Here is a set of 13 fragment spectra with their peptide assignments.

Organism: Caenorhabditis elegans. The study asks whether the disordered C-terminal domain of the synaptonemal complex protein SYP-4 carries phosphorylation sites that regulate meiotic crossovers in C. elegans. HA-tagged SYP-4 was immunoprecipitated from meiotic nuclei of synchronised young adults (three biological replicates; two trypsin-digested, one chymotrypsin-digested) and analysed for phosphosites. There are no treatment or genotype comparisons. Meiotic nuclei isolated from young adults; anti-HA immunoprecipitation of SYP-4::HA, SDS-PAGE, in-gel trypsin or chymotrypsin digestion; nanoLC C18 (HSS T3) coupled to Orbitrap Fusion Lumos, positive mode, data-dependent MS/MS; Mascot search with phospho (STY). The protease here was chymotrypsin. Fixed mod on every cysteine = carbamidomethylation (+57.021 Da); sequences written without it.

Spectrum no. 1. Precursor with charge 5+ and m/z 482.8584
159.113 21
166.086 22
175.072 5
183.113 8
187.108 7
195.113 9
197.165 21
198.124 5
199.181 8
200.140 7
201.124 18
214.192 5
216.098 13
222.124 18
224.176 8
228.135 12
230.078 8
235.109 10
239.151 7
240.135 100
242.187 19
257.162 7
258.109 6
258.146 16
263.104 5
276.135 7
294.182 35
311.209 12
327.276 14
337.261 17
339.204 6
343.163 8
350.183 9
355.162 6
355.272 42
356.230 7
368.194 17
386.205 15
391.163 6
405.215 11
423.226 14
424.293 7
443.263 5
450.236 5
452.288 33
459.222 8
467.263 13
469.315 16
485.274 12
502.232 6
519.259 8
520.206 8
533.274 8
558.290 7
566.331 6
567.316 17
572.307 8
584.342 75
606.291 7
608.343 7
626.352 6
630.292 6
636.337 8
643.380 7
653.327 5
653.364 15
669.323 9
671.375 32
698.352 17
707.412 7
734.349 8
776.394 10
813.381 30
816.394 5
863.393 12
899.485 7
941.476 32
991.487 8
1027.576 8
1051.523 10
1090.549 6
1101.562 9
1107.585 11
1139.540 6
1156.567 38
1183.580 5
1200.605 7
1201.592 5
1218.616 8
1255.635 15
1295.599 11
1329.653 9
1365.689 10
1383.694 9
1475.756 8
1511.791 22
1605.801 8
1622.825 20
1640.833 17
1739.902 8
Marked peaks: 166.09 (y1 +F), 294.18 (y2 +K), 423.23 (y3 +E), 698.35 (y5 +FQ), 813.38 (y6 +D), 941.48 (y7 +K), 1156.57 (y9 +SQ), 1255.64 (y10 +V), 1383.69 (y11 +Q), 1511.79 (y12 +K), 1640.83 (y13 +E), 1739.90 (y14 +V), 242.19 (b2 +KL), 355.27 (b3 +I), 469.32 (b4 +N), 584.34 (b5 +D), 671.38 (b6 +S), 899.49 (b8 +VE), 1027.58 (b9 +K), 405.22 (y3-H2O), 533.27 (y4-H2O), 1051.52 (y8-H2O), 1139.54 (y9-NH3), 1365.69 (y11-H2O), 1622.83 (y13-H2O), 224.18 (b2-H2O), 337.26 (b3-H2O), 452.29 (b4-NH3), 566.33 (b5-H2O), 567.32 (b5-NH3), 653.36 (b6-H2O), 214.19 (a2), 327.28 (a3), 643.38 (a6), 159.11 (int. SV-CO), 187.11 (int. SV), 200.14 (int. IN-CO), 216.10 (int. SQ), 228.14 (int. IN), 230.08 (int. ND), 235.11 (int. DF-CO), 240.14 (int. EK-H2O), 257.16 (int. KQ), 258.11 (int. QE), 258.15 (int. EK), 263.10 (int. DF), 276.14 (int. FQ), 343.16 (int. IND), 356.23 (int. KQV), 368.19 (int. EKQ-H2O), 386.21 (int. EKQ), 391.16 (int. DFQ), 443.26 (int. KQVS), 459.22 (int. SQKD), 485.27 (int. VEKQ), 519.26 (int. QKDF), 520.21 (int. DFQE)
Candidate: KLINDSVEKQVSQKDFQEKF
Estimated confidence: 0.99
Other contenders: none close
Intensity explained: 72%; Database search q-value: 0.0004

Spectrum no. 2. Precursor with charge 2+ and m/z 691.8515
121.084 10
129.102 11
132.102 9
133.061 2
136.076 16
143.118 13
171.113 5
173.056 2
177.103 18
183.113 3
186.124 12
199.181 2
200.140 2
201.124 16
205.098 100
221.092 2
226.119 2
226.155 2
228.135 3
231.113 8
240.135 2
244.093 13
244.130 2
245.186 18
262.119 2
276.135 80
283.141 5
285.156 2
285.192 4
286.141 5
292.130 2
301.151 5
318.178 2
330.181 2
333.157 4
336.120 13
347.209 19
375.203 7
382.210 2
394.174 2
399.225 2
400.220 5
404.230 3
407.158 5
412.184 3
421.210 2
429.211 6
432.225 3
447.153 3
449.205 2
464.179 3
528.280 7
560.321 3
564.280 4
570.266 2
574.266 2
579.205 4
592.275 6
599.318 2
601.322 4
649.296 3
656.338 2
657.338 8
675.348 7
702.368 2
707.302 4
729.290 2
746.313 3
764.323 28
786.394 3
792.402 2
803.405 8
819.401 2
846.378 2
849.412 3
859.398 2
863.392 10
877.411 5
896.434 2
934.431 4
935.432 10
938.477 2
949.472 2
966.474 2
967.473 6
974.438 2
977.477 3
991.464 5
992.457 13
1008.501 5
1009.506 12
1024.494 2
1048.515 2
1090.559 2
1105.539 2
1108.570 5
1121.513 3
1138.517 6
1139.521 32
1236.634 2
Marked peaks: 132.10 (y1 +L), 245.19 (y2 +L), 1008.50 (y9), 205.10 (b2 +FG), 276.14 (b3 +A), 375.20 (b4 +V), 432.23 (b5 +G), 560.32 (b6 +K), 675.35 (b7 +D), 803.41 (b8 +Q), 966.47 (b9 +Y), 1138.52 (b11 +GD), 399.23 (y4-H2O), 657.34 (b7-H2O), 177.10 (a2), 347.21 (a4), 404.23 (a5), 938.48 (a9), 143.12 (int. AV-CO), 171.11 (int. AV), 173.06 (int. GD), 186.12 (int. GK), 221.09 (int. YG), 228.14 (int. GAV), 244.09 (int. DQ), 244.13 (int. KD), 285.16 (int. GAVG), 285.19 (int. VGK), 286.14 (int. GDL), 292.13 (int. QY), 301.15 (int. GKD), 336.12 (int. YGD), 400.22 (int. VGKD), 407.16 (int. DQY), 429.21 (int. GKDQ), 449.21 (int. YGDL), 464.18 (int. DQYG), 136.08 (Y immonium)
Candidate: FGAVGKDQYGDLL
Estimated confidence: 0.99
Other contenders: none close
Intensity explained: 58%; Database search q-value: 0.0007

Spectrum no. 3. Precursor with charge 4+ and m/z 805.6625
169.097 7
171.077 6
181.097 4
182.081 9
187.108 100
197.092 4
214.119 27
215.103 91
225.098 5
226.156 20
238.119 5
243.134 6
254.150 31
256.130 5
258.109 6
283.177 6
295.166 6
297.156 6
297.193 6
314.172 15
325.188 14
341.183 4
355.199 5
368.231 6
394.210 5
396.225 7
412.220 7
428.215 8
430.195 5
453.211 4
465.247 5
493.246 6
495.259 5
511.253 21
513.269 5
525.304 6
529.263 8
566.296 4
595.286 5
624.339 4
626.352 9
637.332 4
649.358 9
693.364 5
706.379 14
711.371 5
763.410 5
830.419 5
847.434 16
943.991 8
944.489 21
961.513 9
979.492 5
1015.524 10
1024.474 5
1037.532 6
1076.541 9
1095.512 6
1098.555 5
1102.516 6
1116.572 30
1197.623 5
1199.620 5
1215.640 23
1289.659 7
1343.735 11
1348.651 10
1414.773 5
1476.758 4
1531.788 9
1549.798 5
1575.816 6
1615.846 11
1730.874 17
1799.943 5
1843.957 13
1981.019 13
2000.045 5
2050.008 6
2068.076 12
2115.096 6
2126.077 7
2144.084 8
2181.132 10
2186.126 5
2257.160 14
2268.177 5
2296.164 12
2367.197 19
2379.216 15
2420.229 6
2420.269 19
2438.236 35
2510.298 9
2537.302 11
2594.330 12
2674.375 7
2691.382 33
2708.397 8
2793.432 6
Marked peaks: 182.08 (y1 +Y), 295.17 (y2 +L), 649.36 (y5 +PKE), 706.38 (y6 +G), 944.49 (y8 +HT), 1015.52 (y9 +A), 1116.57 (y10 +T), 1215.64 (y11 +V), 1343.74 (y12 +K), 1414.77 (y13 +A), 1615.85 (y15 +SN), 1730.87 (y16 +D), 1843.96 (y17 +I), 1981.02 (y18 +H), 2181.13 (y20 +LS), 2296.16 (y21 +D), 2367.20 (y22 +A), 2438.24 (y23 +A), 2537.30 (y24 +V), 2594.33 (y25 +G), 2691.38 (y26 +P), 215.10 (b2 +DV), 314.17 (b3 +V), 428.22 (b4 +N), 529.26 (b5 +T), 1098.56 (y10-H2O), 1197.62 (y11-H2O), 2420.23 (y23-H2O), 2674.38 (y26-NH3), 197.09 (b2-H2O), 511.25 (b5-H2O), 187.11 (a2), 214.12 (int. VN), 225.10 (int. SH), 226.16 (int. PK), 238.12 (int. TPG-H2O), 243.13 (int. EL), 254.15 (int. PGV), 256.13 (int. TPG), 258.11 (int. AAD), 283.18 (int. GPK), 325.19 (int. PGVA), 355.20 (int. PKE), 396.23 (int. PGVAA), 412.22 (int. VNTP), 430.20 (int. IDSN), 453.21 (int. DLSH)
Candidate: DVVNTPGVAADLSHIDSNAKVTAHTGPKELY
Estimated confidence: 0.99
Other contenders: none close
Intensity explained: 67%; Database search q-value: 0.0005

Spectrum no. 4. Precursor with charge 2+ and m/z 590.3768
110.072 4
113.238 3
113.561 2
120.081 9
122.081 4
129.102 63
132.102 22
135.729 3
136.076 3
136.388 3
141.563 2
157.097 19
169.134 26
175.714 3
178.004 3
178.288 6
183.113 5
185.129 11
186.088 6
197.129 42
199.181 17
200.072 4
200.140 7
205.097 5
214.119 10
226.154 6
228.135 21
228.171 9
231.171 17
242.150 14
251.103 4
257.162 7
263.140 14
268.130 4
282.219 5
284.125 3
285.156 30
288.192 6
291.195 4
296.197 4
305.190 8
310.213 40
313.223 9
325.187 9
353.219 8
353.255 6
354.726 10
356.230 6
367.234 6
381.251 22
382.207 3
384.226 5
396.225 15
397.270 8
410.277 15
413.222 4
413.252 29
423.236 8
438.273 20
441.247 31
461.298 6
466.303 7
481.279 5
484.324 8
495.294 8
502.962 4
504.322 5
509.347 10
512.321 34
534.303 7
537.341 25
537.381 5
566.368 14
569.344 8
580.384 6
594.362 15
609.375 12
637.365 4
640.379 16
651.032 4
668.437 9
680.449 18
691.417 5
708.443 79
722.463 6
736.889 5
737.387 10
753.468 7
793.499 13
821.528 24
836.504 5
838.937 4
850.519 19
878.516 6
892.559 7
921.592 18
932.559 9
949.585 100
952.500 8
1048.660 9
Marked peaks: 132.10 (y1 +L), 231.17 (y2 +V), 288.19 (y3 +G), 668.44 (y7), 228.17 (b2 +VK), 356.23 (b3 +Q), 413.25 (b4 +G), 512.32 (b5 +V), 609.38 (b6 +P), 305.19 (b6^2+), 708.44 (b7 +V), 354.73 (b7^2+), 821.53 (b8 +I), 892.56 (b9 +A), 949.59 (b10 +G), 1048.66 (b11 +V), 396.23 (b4-NH3), 495.29 (b5-NH3), 691.42 (b7-NH3), 438.27 (b9-NH3^2+), 932.56 (b10-NH3), 484.32 (a5), 680.45 (a7), 921.59 (a10), 228.14 (int. AGV), 242.15 (int. IAG), 285.16 (int. QGV), 296.20 (int. VPV), 310.21 (int. PVI), 353.22 (int. GVPV), 381.25 (int. PVIA), 382.21 (int. QGVP), 537.34 (int. PVIAGV)
Candidate: VKQGVPVIAGVL
Estimated confidence: 0.98
Other contenders: none close
Intensity explained: 52%; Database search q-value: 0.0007

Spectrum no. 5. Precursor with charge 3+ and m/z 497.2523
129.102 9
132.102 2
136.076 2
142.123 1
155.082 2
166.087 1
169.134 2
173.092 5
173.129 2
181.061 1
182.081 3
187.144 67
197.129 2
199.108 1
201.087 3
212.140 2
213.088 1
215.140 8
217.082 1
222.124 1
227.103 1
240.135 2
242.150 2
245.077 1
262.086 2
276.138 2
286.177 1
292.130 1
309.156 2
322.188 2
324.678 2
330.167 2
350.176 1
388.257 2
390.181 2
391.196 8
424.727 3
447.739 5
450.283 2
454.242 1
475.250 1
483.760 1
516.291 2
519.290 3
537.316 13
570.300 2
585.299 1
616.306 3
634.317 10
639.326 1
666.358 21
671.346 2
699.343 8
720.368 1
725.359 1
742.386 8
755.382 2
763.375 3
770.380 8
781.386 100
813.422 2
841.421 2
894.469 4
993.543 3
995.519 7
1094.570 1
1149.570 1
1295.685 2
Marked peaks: 132.10 (y1 +L), 388.26 (y3 +KQ), 720.37 (y6 +ANM(ox)), 201.09 (b2 +AE), 585.30 (b5 +LRD), 699.34 (b6 +N), 350.18 (b6^2+), 770.38 (b7 +A), 841.42 (b8 +A), 242.15 (y2-H2O), 173.09 (a2), 286.18 (a3), 671.35 (a6), 742.39 (a7), 813.42 (a8)
Candidate: AELRDNAANM(ox)KQL
Estimated confidence: 0.90
Other contenders: none close
Intensity explained: 13%; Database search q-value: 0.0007

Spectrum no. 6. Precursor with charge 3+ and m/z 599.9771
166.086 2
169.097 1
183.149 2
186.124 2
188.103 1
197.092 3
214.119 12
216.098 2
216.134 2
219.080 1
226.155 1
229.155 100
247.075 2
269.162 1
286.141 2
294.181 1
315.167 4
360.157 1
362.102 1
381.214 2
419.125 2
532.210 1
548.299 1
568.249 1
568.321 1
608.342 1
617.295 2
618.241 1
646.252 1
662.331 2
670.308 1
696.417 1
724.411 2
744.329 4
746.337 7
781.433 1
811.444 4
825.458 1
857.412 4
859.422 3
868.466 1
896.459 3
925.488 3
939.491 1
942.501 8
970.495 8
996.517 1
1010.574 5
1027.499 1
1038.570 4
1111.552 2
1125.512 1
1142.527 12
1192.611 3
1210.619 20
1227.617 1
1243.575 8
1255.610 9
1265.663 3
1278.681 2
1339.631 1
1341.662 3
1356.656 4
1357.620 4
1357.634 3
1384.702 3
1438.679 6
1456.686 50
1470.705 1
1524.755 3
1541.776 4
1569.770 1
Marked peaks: 229.16 (y2 +PL), 214.12 (b2 +VN), 315.17 (b3 +T), 568.32 (b5 +PR), 696.42 (b6 +K), 811.44 (b7 +D), 868.47 (b8 +G), 925.49 (b9 +G), 1038.57 (b10 +L), 548.30 (b11^2+ +G), 1210.62 (b12 +D), 1341.66 (b13 +M), 1456.69 (b14 +D), 1569.77 (b15 +I), 197.09 (b2-NH3), 1192.61 (b12-H2O), 662.33 (b13-H2O^2+), 1438.68 (b14-H2O), 186.12 (a2), 1010.57 (a10), 1541.78 (a15), 188.10 (int. NT-CO), 216.10 (int. NT), 219.08 (int. DM-CO), 247.08 (int. DM), 286.14 (int. LGD), 360.16 (int. MDI), 362.10 (int. DMD), 419.13 (int. GDMD)
Candidate: VNTPRKDGGLGDMDIPL
Estimated confidence: 0.99
Other contenders: none close
Intensity explained: 66%; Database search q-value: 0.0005

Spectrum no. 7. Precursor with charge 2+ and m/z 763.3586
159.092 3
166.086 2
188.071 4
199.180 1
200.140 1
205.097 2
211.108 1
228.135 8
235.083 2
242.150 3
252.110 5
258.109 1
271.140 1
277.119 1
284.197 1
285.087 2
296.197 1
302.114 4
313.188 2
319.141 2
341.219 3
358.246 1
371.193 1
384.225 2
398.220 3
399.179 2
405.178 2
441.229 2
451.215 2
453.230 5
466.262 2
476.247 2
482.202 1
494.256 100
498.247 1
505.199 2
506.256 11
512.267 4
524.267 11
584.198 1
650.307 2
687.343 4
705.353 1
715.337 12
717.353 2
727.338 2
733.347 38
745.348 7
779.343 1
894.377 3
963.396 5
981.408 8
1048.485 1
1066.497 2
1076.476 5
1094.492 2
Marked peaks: 205.10 (y1 +W), 319.14 (y2 +N), 398.22 (b3 +FLH), 650.31 (b5 +HD), 779.34 (b6 +E), 894.38 (b7 +D), 981.41 (b8 +S), 1094.49 (b9 +I), 302.11 (y2-NH3), 963.40 (b8-H2O), 482.20 (b8-H2O^2+), 1076.48 (b9-H2O), 1066.50 (a9), 159.09 (W immonium)
Candidate: FLHHDEDSIINW
Estimated confidence: 0.90
Other contenders: none close
Intensity explained: 14%; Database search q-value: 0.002

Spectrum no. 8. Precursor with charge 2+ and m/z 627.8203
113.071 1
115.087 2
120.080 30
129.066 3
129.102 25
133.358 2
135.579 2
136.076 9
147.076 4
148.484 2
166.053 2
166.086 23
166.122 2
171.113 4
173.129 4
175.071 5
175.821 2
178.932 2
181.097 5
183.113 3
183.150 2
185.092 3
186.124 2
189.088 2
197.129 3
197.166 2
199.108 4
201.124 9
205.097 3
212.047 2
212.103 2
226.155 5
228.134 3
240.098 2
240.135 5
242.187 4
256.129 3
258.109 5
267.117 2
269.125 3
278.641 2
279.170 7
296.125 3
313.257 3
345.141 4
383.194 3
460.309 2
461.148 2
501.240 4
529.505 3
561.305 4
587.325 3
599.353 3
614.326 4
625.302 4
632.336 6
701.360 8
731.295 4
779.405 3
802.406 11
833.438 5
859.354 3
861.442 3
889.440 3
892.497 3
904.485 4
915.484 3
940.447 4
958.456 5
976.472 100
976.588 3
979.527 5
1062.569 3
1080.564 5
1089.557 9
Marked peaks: 166.09 (y1 +F), 279.17 (y2 +L), 779.41 (y7), 892.50 (y8 +I), 979.53 (y9 +S), 1080.56 (y10 +T), 175.07 (b2 +SS), 632.34 (b6), 861.44 (b9 +SAA), 976.47 (b10 +D), 1089.56 (b11 +L), 1062.57 (y10-H2O), 258.11 (b3-H2O), 345.14 (b4-H2O), 614.33 (b6-H2O), 701.36 (b7-H2O), 958.46 (b10-H2O), 147.08 (a2), 173.13 (int. SI-CO), 183.11 (int. SI-H2O), 189.09 (int. ST), 201.12 (int. SI), 120.08 (F immonium)
Candidate: SSTSIRSAADLF
Estimated confidence: 0.99
Other contenders: none close
Intensity explained: 57%; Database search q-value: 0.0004

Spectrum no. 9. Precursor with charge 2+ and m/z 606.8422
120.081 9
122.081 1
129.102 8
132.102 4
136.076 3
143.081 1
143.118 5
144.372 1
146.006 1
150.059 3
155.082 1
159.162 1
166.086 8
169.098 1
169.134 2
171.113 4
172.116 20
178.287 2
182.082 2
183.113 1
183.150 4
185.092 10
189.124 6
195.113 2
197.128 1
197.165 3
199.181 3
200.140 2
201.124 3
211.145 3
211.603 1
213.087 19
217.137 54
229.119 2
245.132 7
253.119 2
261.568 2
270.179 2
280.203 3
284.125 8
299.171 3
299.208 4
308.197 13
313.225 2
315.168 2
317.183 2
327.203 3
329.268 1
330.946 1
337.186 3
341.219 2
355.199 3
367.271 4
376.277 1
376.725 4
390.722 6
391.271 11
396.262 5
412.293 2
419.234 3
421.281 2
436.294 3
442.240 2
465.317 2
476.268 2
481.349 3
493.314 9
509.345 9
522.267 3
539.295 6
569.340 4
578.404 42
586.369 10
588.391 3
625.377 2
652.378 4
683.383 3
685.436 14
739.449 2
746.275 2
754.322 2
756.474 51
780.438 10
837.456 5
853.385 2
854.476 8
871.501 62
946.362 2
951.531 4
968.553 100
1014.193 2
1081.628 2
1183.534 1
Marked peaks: 132.10 (y1 +L), 189.12 (y2 +G), 317.18 (y3 +Q), 586.37 (y5 +RI), 685.44 (y6 +V), 756.47 (y7 +A), 871.50 (y8 +D), 968.55 (y9 +P), 245.13 (b2 +ML), 171.11 (y2-H2O), 299.17 (y3-H2O), 569.34 (y5-NH3), 739.45 (y7-NH3), 854.48 (y8-NH3), 951.53 (y9-NH3), 476.27 (y9-NH3^2+), 217.14 (a2), 183.15 (int. LP-CO), 185.09 (int. PD-CO), 211.15 (int. LP), 213.09 (int. PD), 284.13 (int. PDA), 442.24 (int. DAVR), 539.30 (int. PDAVR), 652.38 (int. PDAVRI)
Candidate: MLPDAVRIQGL
Estimated confidence: 0.99
Other contenders: none close
Intensity explained: 59%; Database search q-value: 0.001

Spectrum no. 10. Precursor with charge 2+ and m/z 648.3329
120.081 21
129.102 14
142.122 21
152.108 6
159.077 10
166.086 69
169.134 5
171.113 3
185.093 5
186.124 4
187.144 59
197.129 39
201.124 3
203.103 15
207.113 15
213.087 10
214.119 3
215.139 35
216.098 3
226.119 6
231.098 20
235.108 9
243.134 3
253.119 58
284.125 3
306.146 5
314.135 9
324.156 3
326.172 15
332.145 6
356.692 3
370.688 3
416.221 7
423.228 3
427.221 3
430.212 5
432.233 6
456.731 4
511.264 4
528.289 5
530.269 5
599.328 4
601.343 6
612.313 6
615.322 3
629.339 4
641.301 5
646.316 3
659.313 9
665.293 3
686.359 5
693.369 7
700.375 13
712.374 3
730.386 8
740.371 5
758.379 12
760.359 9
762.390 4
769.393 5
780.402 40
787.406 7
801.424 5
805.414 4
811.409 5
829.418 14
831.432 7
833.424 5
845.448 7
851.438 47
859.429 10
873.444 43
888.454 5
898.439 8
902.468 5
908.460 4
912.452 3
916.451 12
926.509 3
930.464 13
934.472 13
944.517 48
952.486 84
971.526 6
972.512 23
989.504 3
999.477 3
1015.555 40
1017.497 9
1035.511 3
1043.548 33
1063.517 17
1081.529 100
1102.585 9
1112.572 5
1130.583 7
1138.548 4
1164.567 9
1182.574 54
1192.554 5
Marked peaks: 166.09 (y1 +F), 253.12 (y2 +S), 324.16 (y3 +A), 423.23 (y4 +V), 693.37 (y6 +RN), 780.40 (y7 +S), 851.44 (y8 +A), 952.49 (y9 +T), 1081.53 (y10 +E), 1182.57 (y11 +T), 215.14 (b2 +IT), 873.44 (b8), 972.51 (b9 +V), 1043.55 (b10 +A), 1130.58 (b11 +S), 235.11 (y2-H2O), 306.15 (y3-H2O), 762.39 (y7-H2O), 833.42 (y8-H2O), 934.47 (y9-H2O), 1063.52 (y10-H2O), 1164.57 (y11-H2O), 197.13 (b2-H2O), 326.17 (b3-H2O), 427.22 (b4-H2O), 1112.57 (b11-H2O), 187.14 (a2), 845.45 (a8), 944.52 (a9), 1015.56 (a10), 1102.59 (a11), 159.08 (int. AS), 171.11 (int. VA), 186.12 (int. NV-CO), 203.10 (int. TE-CO), 213.09 (int. TE-H2O), 214.12 (int. NV), 231.10 (int. TE), 314.14 (int. TET-H2O), 332.15 (int. TET), 120.08 (F immonium)
Candidate: ITETASRNVASF
Estimated confidence: 0.99
Other contenders: none close
Intensity explained: 73%; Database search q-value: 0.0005

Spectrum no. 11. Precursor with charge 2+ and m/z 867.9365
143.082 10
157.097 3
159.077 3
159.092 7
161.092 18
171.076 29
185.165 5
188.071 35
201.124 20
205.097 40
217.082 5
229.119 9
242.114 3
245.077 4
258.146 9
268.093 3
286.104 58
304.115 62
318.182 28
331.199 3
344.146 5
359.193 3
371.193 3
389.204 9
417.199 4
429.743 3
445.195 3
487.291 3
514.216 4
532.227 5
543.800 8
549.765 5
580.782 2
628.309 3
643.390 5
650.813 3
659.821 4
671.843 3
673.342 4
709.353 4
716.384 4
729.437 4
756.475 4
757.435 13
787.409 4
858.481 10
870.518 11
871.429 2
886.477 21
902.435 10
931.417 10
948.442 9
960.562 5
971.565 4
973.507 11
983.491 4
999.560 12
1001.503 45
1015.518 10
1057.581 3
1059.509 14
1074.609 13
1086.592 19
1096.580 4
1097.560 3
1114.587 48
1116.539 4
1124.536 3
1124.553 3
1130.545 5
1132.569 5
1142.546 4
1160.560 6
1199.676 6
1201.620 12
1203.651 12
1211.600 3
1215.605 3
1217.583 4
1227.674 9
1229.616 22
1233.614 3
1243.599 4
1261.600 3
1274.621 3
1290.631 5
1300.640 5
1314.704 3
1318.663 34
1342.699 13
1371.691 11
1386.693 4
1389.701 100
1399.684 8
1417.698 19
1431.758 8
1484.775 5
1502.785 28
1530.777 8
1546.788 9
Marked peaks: 205.10 (y1 +W), 318.18 (y2 +L), 960.56 (y8), 1074.61 (y9 +N), 1203.65 (y10 +E), 1431.76 (y12 +ID), 716.38 (y12^2+), 1546.79 (y13 +D), 304.12 (b3 +STD), 417.20 (b4 +I), 532.23 (b5 +D), 931.42 (b8 +ENR), 1059.51 (b9 +K), 1160.56 (b10 +T), 580.78 (b10^2+), 1261.60 (b11 +T), 659.82 (b12^2+ +G), 1417.70 (b13 +V), 709.35 (b13^2+), 1530.78 (b14 +L), 1057.58 (y9-NH3), 171.08 (b2-H2O), 286.10 (b3-H2O), 514.22 (b5-H2O), 1142.55 (b10-H2O), 1243.60 (b11-H2O), 650.81 (b12-H2O^2+), 1399.68 (b13-H2O), 161.09 (a2), 389.20 (a4), 1132.57 (a10), 1233.61 (a11), 1389.70 (a13), 1502.79 (a14), 258.15 (int. TGV), 331.20 (int. KTT), 344.15 (int. DID), 359.19 (int. TTGV), 445.20 (int. TDID), 159.09 (W immonium)
Candidate: STDIDENRKTTGVLW
Estimated confidence: 0.99
Other contenders: none close
Intensity explained: 51%; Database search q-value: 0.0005

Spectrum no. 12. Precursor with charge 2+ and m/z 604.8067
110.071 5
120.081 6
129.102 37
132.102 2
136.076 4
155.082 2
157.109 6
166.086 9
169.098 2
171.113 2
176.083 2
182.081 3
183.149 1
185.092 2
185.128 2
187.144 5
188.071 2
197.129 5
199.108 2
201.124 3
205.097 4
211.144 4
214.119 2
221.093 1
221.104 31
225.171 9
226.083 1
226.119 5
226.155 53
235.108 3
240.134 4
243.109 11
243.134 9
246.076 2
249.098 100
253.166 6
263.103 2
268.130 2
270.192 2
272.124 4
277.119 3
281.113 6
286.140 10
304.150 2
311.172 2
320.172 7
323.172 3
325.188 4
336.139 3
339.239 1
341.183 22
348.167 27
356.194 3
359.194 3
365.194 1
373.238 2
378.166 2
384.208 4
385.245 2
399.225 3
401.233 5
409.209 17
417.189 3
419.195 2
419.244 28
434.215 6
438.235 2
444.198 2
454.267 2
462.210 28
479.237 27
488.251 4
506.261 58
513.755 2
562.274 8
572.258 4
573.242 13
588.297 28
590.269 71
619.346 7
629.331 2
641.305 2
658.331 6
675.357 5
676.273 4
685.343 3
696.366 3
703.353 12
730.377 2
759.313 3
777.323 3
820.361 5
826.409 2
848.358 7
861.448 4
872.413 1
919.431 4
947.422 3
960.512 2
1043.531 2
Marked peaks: 166.09 (y1 +F), 281.11 (y2 +D), 409.21 (y3 +K), 506.26 (y4 +P), 619.35 (y5 +I), 861.45 (y7 +NQ), 960.51 (y8 +V), 249.10 (b2 +(pyro)-QH), 348.17 (b3 +V), 462.21 (b4 +N), 590.27 (b5 +Q), 703.35 (b6 +I), 1043.53 (b9 +PKD), 263.10 (y2-H2O), 488.25 (y4-H2O), 730.38 (y6-NH3), 444.20 (b4-H2O), 572.26 (b5-H2O), 573.24 (b5-NH3), 685.34 (b6-H2O), 513.76 (b9-NH3^2+), 221.10 (a2), 320.17 (a3), 434.22 (a4), 562.27 (a5), 675.36 (a6), 183.15 (int. IP-CO), 211.14 (int. IP), 214.12 (int. VN), 226.16 (int. PK), 243.11 (int. NQ), 339.24 (int. IPK), 341.18 (int. PKD), 356.19 (int. NQI), 454.27 (int. IPKD), 479.24 (int. HVNQ), 110.07 (H immonium), 120.08 (F immonium)
Candidate: (pyro)-QHVNQIPKDF
Estimated confidence: 0.99
Other contenders: none close
Intensity explained: 67%; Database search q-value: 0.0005

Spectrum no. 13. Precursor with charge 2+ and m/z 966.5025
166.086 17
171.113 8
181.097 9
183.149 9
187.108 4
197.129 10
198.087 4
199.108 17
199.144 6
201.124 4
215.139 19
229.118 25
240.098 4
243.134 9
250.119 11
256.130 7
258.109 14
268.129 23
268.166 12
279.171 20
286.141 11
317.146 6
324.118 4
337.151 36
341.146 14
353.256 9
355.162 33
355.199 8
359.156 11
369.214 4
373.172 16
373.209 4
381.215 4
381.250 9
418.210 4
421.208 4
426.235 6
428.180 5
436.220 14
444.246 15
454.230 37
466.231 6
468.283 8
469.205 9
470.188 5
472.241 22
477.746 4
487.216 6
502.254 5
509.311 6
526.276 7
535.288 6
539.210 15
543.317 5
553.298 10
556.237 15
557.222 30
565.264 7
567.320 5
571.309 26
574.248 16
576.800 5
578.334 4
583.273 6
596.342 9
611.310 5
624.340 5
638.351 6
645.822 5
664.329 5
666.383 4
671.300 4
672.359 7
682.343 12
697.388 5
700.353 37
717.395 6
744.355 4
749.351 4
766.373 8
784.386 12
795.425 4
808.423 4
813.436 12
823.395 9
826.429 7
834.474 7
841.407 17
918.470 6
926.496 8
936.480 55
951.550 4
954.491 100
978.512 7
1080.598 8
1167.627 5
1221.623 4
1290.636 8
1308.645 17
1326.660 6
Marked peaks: 166.09 (y1 +F), 279.17 (y2 +I), 978.51 (y9), 258.11 (b2 +QE), 359.16 (b3 +T), 487.22 (b4 +Q), 574.25 (b5 +S), 671.30 (b6 +P), 784.39 (b7 +I), 841.41 (b8 +G), 954.49 (b9 +L), 1326.66 (b13), 240.10 (b2-H2O), 341.15 (b3-H2O), 469.21 (b4-H2O), 470.19 (b4-NH3), 556.24 (b5-H2O), 557.22 (b5-NH3), 766.37 (b7-H2O), 823.40 (b8-H2O), 936.48 (b9-H2O), 1221.62 (b12-H2O), 1308.65 (b13-H2O), 926.50 (a9), 268.13 (int. PTS-H2O), 268.17 (int. PIG), 286.14 (int. PTS), 317.15 (int. TQS), 355.20 (int. SPIG), 369.21 (int. GLPT), 373.17 (int. PTSS), 373.21 (int. SSVV), 381.25 (int. PIGL), 426.24 (int. QSPI), 472.24 (int. PTSSV), 571.31 (int. PTSSVV)
Candidate: QETQSPIGLPTSSVVEIF
Estimated confidence: 0.99
Other contenders: none close
Intensity explained: 49%; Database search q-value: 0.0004